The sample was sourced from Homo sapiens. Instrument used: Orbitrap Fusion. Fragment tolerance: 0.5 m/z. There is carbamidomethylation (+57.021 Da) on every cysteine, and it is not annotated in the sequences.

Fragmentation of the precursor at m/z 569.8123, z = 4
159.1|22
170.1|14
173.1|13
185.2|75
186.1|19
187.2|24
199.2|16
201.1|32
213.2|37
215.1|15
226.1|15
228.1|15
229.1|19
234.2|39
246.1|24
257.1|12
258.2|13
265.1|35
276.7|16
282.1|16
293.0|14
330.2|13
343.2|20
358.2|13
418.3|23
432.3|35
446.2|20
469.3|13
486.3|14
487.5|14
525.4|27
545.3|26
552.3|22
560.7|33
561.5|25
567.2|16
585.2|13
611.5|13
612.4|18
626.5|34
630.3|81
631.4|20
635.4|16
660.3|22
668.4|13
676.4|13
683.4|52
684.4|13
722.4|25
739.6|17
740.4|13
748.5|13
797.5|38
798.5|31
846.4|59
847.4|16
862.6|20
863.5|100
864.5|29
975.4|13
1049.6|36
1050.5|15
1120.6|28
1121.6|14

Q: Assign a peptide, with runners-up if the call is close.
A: VLAGQTLDINMAGEPK[Label:13C(6)15N(2)]PDR[Label:13C(6)15N(4)]PK[Label:13C(6)15N(2)] 0.99

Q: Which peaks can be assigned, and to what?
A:
y7: 863.5
y5: 630.3
a2: 185.2
b7 or y12 2+: 683.4
y2-H2O: 234.2
y14 2+: 797.5
b2: 213.2
y9: 1049.6
y7 2+: 432.3
y11 2+: 626.5
y10 2+: 560.7
y7 isotope: 864.5
y10: 1120.6
y9 2+: 525.4
y3: 418.3
y5 isotope: 631.4
y9 isotope: 1050.5
y10 isotope: 1121.6
y6-H2O: 748.5
b5: 469.3

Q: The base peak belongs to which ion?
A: That's y7 at m/z 863.5, in other words the last 7 residues (PKPDRPK), charge 1+.